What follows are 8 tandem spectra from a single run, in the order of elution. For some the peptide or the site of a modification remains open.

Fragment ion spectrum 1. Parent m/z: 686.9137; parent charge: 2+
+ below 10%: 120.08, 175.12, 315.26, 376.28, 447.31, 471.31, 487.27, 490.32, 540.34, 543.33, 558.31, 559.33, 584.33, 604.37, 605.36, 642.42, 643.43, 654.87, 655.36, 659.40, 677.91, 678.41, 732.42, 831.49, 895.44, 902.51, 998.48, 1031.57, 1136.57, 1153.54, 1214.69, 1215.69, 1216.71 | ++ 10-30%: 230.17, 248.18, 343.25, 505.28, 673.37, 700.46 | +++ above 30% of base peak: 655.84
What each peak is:
| m/z | ion |
|---|---|
| 376.28 | y1 +K[TMT6plex] |
| 447.31 | y2 +A |
| 643.43 | y4 +PV |
| 700.46 | y5 +G |
| 902.51 | y7 +SN[Deamidated] |
| 343.25 | b1 +[TMT6plex]-L |
| 471.31 | b2 +Q |
| 673.37 | b4 +SN[Deamidated] |
| 540.34 | b3-H2O |
| 655.36 | b4-H2O |
| 315.26 | a1 |
| 677.91 | precursor-H2O++ |
| 678.41 | precursor-NH3++ |
| 230.17 | intact tag |
Candidates, best first: {"[TMT6plex]-LQSN[Deamidated]GPVAK[TMT6plex]": 0.98}
Error: +0.1 ppm; Matched intensity: 33%; From protein: Nucleolar and coiled-body phosphoprotein 1 (Nolc1, P41777); Precursor neutral mass: 1371.813 Da

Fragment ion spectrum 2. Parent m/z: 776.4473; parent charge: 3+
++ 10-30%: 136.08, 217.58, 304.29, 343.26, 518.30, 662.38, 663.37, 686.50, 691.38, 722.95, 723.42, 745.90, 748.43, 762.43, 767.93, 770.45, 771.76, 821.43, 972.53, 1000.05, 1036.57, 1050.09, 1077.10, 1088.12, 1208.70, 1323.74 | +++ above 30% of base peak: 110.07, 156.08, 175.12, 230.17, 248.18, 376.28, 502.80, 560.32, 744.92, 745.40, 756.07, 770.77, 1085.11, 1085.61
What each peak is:
| m/z | ion |
|---|---|
| 175.12 | y1 +R |
| 518.30 | y4 +LTE |
| 502.80 | y6++ +K[TMT6plex]E |
| 560.32 | y7++ +D |
| 821.43 | y11++ |
| 1000.05 | y12++ +K[TMT6plex] |
| 686.50 | b2 +[TMT6plex]-VK[TMT6plex] |
| 1208.70 | b6 |
| 1323.74 | b7 +D |
| 662.38 | b7++ |
| 1077.10 | b12++ |
| 770.45 | precursor-H2O+++ |
| 770.77 | precursor-NH3+++ |
| 136.08 | imm Y |
| 230.17 | intact tag |
Candidates, best first: {"[TMT6plex]-VK[TMT6plex]PYFDDK[TMT6plex]ELTER": 0.99}
Error: +2.5 ppm; Matched intensity: 43%; Precursor neutral mass: 2326.320 Da

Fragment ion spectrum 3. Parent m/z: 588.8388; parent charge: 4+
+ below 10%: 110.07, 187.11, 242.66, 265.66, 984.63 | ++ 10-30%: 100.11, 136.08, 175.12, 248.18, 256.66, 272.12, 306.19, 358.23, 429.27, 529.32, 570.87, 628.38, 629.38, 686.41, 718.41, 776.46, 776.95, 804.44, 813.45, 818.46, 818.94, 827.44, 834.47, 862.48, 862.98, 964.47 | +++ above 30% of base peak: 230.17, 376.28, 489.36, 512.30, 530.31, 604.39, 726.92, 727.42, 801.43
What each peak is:
| m/z | ion |
|---|---|
| 376.28 | y1 +K[TMT6plex] |
| 489.36 | y2 +L |
| 604.39 | y3 +D |
| 984.63 | y7 |
| 570.87 | y8++ +R |
| 628.38 | y9++ +D |
| 726.92 | y11++ +NT[Dehydrated] |
| 776.46 | y12++ +V |
| 862.48 | y14++ +GD |
| 358.23 | b1 +[TMT6plex]-Q |
| 429.27 | b2 +A |
| 530.31 | b3 +T |
| 629.38 | b4 +V |
| 686.41 | b5 +G |
| 801.43 | b6 +D |
| 718.41 | y11-NH3++ |
| 512.30 | b3-H2O |
| 272.12 | internal VGD |
| 230.17 | intact tag |
| 727.42 | y11++ iso1 |
| 776.95 | y12++ iso1 |
| 862.98 | y14++ iso1 |
Candidates, best first: {"[TMT6plex]-QATVGDVNT[Dehydrated]DRPGLLDLK[TMT6plex]": 0.80, "[TMT6plex]-QATVGDVNTD[Dehydrated]RPGLLDLK[TMT6plex]": 0.05}
Positional isomers that this scan does not fully resolve.
Precursor neutral mass: 2351.326 Da

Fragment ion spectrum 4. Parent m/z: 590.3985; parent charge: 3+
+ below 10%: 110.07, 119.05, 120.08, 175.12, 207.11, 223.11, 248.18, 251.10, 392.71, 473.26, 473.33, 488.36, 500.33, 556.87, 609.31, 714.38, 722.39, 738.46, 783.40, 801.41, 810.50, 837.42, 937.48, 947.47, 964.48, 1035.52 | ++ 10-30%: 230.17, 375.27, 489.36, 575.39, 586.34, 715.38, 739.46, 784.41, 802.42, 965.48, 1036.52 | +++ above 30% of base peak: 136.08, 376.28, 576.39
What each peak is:
| m/z | ion |
|---|---|
| 376.28 | y1 +K[TMT6plex] |
| 473.33 | y2 +P |
| 500.33 | b5++ |
| 556.87 | b6++ +L |
| 230.17 | intact tag |
Candidates, best first: {"[TMT6plex]-AK[TMT6plex]PLMLIAPK[TMT6plex]": 0.50}
Precursor neutral mass: 1768.174 Da

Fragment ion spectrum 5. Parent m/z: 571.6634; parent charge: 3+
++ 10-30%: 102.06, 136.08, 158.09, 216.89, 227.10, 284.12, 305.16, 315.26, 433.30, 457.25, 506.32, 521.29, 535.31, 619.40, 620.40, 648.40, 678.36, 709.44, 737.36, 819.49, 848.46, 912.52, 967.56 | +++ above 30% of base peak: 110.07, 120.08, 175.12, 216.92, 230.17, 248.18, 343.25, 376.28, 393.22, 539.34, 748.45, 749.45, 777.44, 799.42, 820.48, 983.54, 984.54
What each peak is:
| m/z | ion |
|---|---|
| 376.28 | y1 +K[TMT6plex] |
| 539.34 | y2 +Y |
| 535.31 | b3 +[TMT6plex]-SAF |
| 648.40 | b4 +L |
| 777.44 | b5 +E |
| 820.48 | y5-H2O |
| 620.40 | a4 |
| 749.45 | a5 |
| 284.12 | internal PEG |
| 102.06 | imm E |
| 120.08 | imm F |
| 136.08 | imm Y |
| 230.17 | intact tag |
Candidates, best first: {"[TMT6plex]-SAFLEPEGLYK[TMT6plex] isolated at M+1": 0.99}
Matched intensity: 40%; From protein: Germinal-center associated nuclear protein (Mcm3ap, A6JKD0); Precursor neutral mass: 1711.968 Da (M+1 peak)

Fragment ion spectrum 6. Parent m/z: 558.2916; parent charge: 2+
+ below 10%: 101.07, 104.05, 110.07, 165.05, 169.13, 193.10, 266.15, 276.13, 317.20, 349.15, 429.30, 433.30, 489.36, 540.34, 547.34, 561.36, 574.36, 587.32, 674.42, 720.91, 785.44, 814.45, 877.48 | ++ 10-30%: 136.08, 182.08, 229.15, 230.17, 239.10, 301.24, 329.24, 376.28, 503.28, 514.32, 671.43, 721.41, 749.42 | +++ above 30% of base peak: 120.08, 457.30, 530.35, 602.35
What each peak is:
| m/z | ion |
|---|---|
| 182.08 | y1 +Y |
| 239.10 | y2 +G |
| 317.20 | b1 +[TMT6plex]-S |
| 503.28 | b2 +W |
| 602.35 | b3 +V |
| 749.42 | b4 +F |
| 877.48 | b5 +Q |
| 349.15 | y3-H2O |
| 574.36 | a3 |
| 101.07 | imm Q |
| 120.08 | imm F |
| 136.08 | imm Y |
| 230.17 | intact tag |
Candidates, best first: {"[TMT6plex]-SWVFQGY": 0.99}
Error: +3.2 ppm; Matched intensity: 39%; From protein: Glutamine amidotransferase-like class 1 domain-containing protein 1 (Gatd1, M0R4Z8); Precursor neutral mass: 1114.569 Da

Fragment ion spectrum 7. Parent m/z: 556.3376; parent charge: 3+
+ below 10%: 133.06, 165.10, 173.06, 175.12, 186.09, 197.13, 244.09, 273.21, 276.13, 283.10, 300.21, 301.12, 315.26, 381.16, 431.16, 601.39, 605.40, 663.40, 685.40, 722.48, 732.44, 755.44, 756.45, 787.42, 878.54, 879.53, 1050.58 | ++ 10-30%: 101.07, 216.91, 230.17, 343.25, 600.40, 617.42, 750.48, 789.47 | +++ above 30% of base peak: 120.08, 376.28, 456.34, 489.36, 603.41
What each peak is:
| m/z | ion |
|---|---|
| 376.28 | y1 +K[TMT6plex] |
| 489.36 | y2 +L |
| 617.42 | y3 +Q |
| 732.44 | y4 +D |
| 789.47 | y5 +G |
| 343.25 | b1 +[TMT6plex]-I |
| 456.34 | b2 +I |
| 603.41 | b3 +F |
| 750.48 | b4 +F |
| 878.54 | b5 +Q |
| 1050.58 | b7 +GD |
| 600.40 | y3-NH3 |
| 315.26 | a1 |
| 173.06 | internal GD |
| 186.09 | internal QG |
| 244.09 | internal DQ |
| 276.13 | internal FQ |
| 301.12 | internal QGD |
| 101.07 | imm Q |
| 120.08 | imm F |
| 230.17 | intact tag |
Candidates, best first: {"[TMT6plex]-IIFFQGDQLK[TMT6plex]": 0.99}
Error: +3.0 ppm; Matched intensity: 84%; From protein: V-type proton ATPase 116 kDa subunit a 1 (Atp6v0a1, P25286); Precursor neutral mass: 1665.991 Da

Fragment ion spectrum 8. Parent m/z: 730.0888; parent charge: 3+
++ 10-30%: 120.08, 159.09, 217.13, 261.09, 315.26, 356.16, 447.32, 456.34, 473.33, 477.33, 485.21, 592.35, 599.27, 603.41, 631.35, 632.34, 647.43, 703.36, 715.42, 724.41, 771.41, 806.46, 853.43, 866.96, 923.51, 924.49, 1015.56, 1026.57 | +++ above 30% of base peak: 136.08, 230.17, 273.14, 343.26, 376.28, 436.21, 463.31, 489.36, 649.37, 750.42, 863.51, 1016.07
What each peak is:
| m/z | ion |
|---|---|
| 376.28 | y1 +K[TMT6plex] |
| 447.32 | y2 +A |
| 647.43 | y4 +SL |
| 866.96 | y13++ |
| 923.51 | y14++ +L |
| 343.26 | b1 +[TMT6plex]-I |
| 456.34 | b2 +L |
| 603.41 | b3 +F |
| 315.26 | a1 |
| 724.41 | precursor-NH3+++ |
| 120.08 | imm F |
| 136.08 | imm Y |
| 230.17 | intact tag |
Candidates, best first: {"[TMT6plex]-ILFQPQTAVYESLAK[TMT6plex], carrying a sodium ion in place of a proton (+21.982 Da) at an undetermined site": 0.40}
Precursor neutral mass: 2187.245 Da

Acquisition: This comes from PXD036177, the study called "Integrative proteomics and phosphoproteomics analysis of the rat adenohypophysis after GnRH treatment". Sample organism: Rattus norvegicus. The sample: material: adenohypophysis; multiplexed conditions: negative control and GnRH (gonadorelin) treated. Digestion enzyme: trypsin. The spectra come from Q Exactive HF, and fragmentation was by HCD.